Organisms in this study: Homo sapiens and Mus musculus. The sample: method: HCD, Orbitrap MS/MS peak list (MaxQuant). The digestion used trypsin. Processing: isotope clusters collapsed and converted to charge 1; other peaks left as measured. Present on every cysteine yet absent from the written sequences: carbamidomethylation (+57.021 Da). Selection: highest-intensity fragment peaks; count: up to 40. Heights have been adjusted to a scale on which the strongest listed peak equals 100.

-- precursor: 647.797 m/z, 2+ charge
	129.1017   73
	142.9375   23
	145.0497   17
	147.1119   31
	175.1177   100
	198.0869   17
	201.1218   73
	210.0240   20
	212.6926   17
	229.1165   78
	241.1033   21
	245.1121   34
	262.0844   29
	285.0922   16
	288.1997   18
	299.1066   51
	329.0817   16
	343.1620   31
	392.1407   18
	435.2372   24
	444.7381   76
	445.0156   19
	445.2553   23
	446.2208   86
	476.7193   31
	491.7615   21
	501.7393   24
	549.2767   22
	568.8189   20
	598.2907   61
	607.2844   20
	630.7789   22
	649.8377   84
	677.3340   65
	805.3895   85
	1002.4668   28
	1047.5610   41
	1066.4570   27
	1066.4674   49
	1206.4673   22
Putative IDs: {"VENM(ox)QQNM(ox)IR": "99%"}
Calculated mass: 1293.5806 Da
Protein's organism: Mus musculus
Neutral mass: 1293.579 Da
Stretches of unproven order: V1-E2
Peak assignments: y1 (175.1177); a2 (201.1218); b2 (229.1165); y2 (288.1997); b3 (343.1620); y3 (435.2372); y7^2+ (476.7193); y4 (549.2767); y5 (677.3340); y6 (805.3895); y8-CH4SO (1002.4668); y8 (1066.4674)